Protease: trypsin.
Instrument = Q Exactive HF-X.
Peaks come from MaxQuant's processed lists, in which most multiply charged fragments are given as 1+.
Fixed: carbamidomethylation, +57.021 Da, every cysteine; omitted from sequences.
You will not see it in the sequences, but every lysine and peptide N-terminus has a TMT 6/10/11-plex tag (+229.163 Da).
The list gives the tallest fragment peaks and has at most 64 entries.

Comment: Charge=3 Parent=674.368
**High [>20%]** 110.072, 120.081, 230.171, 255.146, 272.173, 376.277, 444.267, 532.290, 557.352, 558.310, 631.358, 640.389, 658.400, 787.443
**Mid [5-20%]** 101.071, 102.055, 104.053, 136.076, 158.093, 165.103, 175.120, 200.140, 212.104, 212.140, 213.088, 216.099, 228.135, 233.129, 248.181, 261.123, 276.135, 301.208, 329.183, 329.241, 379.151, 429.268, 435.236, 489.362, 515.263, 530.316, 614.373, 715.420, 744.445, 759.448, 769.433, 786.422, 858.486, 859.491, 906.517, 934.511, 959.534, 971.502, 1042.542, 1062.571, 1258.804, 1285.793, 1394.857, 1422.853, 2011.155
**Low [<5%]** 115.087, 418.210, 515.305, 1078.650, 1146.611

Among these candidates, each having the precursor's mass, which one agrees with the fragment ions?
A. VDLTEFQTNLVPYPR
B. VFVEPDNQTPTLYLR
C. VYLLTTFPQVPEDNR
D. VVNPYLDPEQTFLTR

Chosen: A (VDLTEFQTNLVPYPR).

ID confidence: 99%
Fragment matches: [(101.071, "Q immonium"), (102.055, "E immonium"), (120.081, "F immonium"), (136.076, "Y immonium"), (158.093, "y1-17"), (175.120, "y1"), (200.140, "internal NL-28"), (216.099, "internal TN"), (228.135, "internal NL"), (230.171, "cleaved tag"), (233.129, "internal PY-28"), (255.146, "y2-17"), (261.123, "internal PY"), (272.173, "y2"), (276.135, "internal FQ"), (329.183, "internal TNL"), (329.241, "b1"), (418.210, "y3-17"), (435.236, "y3"), (444.267, "b2"), (515.263, "y4-17"), (532.290, "y4"), (557.352, "b3"), (631.358, "y5"), (640.389, "b4-18"), (658.400, "b4"), (744.445, "y6"), (759.448, "a5"), (769.433, "b5-18"), (787.443, "b5"), (858.486, "y7"), (906.517, "a6"), (934.511, "b6"), (959.534, "y8"), (1062.571, "b7")]